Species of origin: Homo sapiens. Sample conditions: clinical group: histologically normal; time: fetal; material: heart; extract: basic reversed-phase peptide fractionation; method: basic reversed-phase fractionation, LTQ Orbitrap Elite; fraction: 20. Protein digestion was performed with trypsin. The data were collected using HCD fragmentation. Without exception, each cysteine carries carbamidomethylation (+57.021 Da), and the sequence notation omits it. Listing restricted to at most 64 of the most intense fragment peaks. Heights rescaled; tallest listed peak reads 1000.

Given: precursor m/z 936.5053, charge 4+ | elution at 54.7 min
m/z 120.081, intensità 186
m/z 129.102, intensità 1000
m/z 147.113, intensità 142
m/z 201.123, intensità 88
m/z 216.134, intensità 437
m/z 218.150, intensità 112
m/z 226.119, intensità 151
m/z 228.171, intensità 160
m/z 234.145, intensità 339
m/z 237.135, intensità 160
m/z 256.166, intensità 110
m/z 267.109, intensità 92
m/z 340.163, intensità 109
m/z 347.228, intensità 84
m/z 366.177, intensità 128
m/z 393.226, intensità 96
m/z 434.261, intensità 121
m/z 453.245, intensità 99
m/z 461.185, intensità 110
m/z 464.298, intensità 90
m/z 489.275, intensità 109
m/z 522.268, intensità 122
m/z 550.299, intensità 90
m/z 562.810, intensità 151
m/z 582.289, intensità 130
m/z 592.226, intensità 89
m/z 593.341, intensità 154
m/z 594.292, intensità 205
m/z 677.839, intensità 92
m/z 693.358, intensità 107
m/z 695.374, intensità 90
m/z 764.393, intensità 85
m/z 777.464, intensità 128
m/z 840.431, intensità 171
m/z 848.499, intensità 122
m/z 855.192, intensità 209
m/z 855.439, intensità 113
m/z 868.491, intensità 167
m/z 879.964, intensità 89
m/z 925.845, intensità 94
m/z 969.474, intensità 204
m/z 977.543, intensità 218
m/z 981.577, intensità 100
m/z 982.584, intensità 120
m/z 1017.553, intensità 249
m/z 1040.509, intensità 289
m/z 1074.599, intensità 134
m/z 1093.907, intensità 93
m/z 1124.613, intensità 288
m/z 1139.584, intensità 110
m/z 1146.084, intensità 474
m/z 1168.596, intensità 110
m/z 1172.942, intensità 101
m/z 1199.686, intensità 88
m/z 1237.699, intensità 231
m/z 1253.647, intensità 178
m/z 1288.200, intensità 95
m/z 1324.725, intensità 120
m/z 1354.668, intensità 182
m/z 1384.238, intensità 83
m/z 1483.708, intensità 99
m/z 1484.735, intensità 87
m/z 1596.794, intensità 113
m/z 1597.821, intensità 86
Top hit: VKVHELAAEFISKPQNLEILEGEKAEFVCSISK
Certainty: 99%
Not ruled out: none
PTMs: only the fixed ones | Chemical formula: C168H272N42O52S | Mass error: +7.2 ppm | Share of listed intensity explained: 81% | Bonds covered: 25 of 32 | Protein: Titin (TTN, Q8WZ42) | Neutral mass: 3741.992 Da
Annotation: 120.081 [Imm-F] | 129.102 [y1-H2O] | 147.113 [y1] | 201.123 [IS internal] | 216.134 [y2-H2O] | 226.119 [PQ internal] | 228.171 [b2] | 234.145 [y2] | 237.135 [VH internal] | 256.166 [LAA internal] | 267.109 [HE internal] | 340.163 [PQN internal] | 347.228 [y3] | 366.177 [VHE internal] | 434.261 [y4] | 453.245 [PQNL internal] | 464.298 [b4] | 489.275 [b9++] | 562.810 [b10++] | 582.289 [PQNLE internal] | 593.341 [b5] | 594.292 [y5] | 677.839 [y12++] | 693.358 [y6] | 695.374 [PQNLEI internal] | 764.393 [y20+++] | 777.464 [b7] | 840.431 [y7] | 848.499 [b8] | 855.439 [y15++] | 969.474 [y8] | 977.543 [b9] | 1017.553 [b18++] | 1040.509 [y9] | 1093.907 [y29+++] | 1124.613 [b10] | 1139.584 [y30+++] | 1146.084 [y20++] | 1168.596 [y10] | 1237.699 [b11] | 1253.647 [y22++] | 1288.200 [b23++] | 1324.725 [b12] | 1354.668 [y12] | 1483.708 [y13] | 1596.794 [y14]